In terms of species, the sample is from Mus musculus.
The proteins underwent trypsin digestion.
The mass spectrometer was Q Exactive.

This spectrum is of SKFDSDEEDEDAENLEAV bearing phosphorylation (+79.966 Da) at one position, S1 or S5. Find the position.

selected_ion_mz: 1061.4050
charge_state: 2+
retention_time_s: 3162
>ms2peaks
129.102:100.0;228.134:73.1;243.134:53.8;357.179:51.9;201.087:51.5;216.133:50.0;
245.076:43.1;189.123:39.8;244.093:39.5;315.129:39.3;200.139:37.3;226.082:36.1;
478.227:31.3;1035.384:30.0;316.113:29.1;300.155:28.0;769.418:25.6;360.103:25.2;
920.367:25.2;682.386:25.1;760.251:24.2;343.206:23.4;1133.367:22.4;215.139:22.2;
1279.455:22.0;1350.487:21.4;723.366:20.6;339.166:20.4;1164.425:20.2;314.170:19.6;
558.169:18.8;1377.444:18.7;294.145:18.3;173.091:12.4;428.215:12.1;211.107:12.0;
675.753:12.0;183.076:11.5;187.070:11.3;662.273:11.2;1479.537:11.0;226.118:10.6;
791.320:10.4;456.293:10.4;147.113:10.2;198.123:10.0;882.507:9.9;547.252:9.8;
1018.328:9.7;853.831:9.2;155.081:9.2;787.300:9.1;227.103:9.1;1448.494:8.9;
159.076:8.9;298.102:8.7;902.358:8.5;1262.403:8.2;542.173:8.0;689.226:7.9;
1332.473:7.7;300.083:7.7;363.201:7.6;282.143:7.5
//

A modification at S5 accounts for b2 at 216.133, b3 at 363.201 and b4 at 478.227, whereas one at S1 does not. Position of the modification: S5. Written out: SKFDS[Phospho]DEEDEDAENLEAV.

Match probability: 99%
Peak annotations:
* 189.123 = y2
* 216.133 = b2
* 363.201 = b3
* 478.227 = b4
* 760.251 = b6
* 1018.328 = b8
* 1133.367 = b9
* 1262.403 = b10
* 1377.444 = b11
* 689.226 = b11++
* 300.155 = y3-H2O
* 198.123 = b2-H2O
* 547.252 = b5-H3PO4
* 662.273 = b6-H3PO4
* 791.320 = b7-H3PO4
* 920.367 = b8-H3PO4
* 1035.384 = b9-H3PO4
* 1164.425 = b10-H3PO4
* 1279.455 = b11-H3PO4
* 1350.487 = b12-H3PO4
* 675.753 = b12-H3PO4++
* 1479.537 = b13-H3PO4
* 853.831 = b15-H3PO4++
* 298.102 = internal-EDA-H2O
* 314.170 = internal-LEA
* 315.129 = internal-AEN
* 316.113 = internal-EDA
* 360.103 = internal-DED
* 428.215 = internal-AENL